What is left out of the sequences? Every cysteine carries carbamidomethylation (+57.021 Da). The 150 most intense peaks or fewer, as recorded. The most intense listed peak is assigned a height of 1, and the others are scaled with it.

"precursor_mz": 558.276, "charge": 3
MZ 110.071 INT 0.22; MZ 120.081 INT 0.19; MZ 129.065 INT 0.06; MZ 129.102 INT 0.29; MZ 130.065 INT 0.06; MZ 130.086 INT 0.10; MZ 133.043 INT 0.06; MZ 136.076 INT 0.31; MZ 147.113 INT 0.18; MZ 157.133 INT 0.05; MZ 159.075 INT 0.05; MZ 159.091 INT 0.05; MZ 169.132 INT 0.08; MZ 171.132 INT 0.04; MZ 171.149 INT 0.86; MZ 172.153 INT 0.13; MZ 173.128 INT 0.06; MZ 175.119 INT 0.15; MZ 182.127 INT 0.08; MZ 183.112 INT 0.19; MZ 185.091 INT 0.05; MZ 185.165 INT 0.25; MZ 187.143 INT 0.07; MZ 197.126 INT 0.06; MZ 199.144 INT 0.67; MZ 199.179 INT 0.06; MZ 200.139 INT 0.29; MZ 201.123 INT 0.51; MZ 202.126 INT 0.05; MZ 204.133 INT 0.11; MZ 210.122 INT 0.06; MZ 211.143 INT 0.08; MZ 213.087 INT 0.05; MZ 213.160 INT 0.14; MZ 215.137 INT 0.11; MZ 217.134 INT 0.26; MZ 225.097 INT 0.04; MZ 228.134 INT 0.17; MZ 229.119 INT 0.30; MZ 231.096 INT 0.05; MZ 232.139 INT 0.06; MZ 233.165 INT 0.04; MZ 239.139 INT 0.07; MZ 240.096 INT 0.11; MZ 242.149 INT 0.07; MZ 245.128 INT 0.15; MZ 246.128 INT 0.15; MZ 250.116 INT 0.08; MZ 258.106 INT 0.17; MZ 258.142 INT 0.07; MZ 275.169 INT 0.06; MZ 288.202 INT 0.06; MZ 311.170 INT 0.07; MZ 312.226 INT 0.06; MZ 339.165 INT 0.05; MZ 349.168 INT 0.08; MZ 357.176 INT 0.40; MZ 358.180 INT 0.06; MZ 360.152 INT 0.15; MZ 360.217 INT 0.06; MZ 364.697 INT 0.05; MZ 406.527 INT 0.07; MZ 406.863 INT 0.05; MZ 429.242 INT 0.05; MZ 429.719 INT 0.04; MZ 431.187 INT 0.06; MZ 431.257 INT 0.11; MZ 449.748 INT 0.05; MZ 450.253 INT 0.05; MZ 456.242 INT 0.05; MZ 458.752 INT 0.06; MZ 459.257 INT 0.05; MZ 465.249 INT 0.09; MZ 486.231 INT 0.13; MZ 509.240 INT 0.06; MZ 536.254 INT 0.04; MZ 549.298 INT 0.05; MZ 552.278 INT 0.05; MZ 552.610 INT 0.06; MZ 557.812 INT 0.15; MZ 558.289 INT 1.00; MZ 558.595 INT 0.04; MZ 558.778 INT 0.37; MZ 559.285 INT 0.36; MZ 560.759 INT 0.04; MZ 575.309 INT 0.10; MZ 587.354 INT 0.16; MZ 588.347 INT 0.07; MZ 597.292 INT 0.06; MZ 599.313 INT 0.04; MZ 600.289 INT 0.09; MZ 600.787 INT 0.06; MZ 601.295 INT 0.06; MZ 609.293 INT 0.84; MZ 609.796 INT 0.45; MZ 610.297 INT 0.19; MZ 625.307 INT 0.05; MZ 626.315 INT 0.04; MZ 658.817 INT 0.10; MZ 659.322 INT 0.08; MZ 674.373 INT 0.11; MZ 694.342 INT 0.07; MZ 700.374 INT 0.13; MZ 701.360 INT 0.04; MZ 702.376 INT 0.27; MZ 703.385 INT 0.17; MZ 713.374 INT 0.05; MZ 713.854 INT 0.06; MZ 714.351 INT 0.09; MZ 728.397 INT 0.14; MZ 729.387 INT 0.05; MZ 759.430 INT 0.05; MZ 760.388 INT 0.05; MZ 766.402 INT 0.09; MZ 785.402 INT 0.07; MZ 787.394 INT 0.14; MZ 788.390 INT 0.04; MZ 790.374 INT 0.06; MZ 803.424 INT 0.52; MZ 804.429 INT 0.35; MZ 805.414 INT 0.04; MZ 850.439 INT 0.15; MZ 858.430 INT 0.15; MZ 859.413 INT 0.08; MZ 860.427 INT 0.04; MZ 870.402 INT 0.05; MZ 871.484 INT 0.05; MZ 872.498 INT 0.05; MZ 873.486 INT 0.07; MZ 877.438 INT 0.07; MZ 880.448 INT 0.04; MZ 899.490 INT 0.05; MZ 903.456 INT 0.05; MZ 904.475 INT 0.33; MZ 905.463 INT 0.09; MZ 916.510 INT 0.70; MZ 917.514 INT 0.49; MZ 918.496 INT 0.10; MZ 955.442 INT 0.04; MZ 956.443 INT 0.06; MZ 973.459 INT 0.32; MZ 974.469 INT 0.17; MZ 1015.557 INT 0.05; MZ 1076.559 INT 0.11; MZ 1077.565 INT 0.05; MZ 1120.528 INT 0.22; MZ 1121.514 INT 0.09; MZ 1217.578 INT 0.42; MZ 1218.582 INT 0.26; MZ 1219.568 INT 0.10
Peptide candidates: {"VEQVPFDASTLHSDK": "secure"}
PTMs: none
Bond coverage: 12 of 14
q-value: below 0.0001
Precursor neutral mass: 1671.806 Da
Residues the ladder does not order: V1-E2, S13-D14
Matched peaks: 110.071 is H immonium, 120.081 is F immonium, 129.102 is y1-H2O, 130.086 is y1-NH3, 147.113 is y1, 201.123 is a2, 202.126 is a2 isotope, 229.119 is b2, 339.165 is b3-H2O, 349.168 is y3, 357.176 is b3, 358.180 is b3 isotope, 360.152 is int. PFD, 429.719 is y8++, 456.242 is b4, 486.231 is y4, 552.278 is parent-H2O+++, 552.610 is parent-H2O+++ isotope, 599.313 is y5, 600.289 is y11-H2O++, 600.787 is y11-H2O++ isotope, 609.293 is y11++, 609.796 is y11++ isotope, 610.297 is y11++ 2nd isotope, 700.374 is b6, 713.854 is y13-H2O++, 714.351 is y13-NH3++, 787.394 is y7, 788.390 is y7 isotope, 858.430 is y8, 955.442 is b9-H2O, 956.443 is b9-NH3, 973.459 is b9, 974.469 is b9 isotope, 1120.528 is y10, 1217.578 is y11, 1218.582 is y11 isotope

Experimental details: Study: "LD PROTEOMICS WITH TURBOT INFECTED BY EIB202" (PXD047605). This sample is of Scophthalmus maximus origin. Sample details: material: liver lipid droplets; time: 48 hours post-injection; treatment: PBS injection (control). Protein digestion was performed with trypsin. Tandem mass spectra were obtained on Q Exactive HF by means of HCD fragmentation.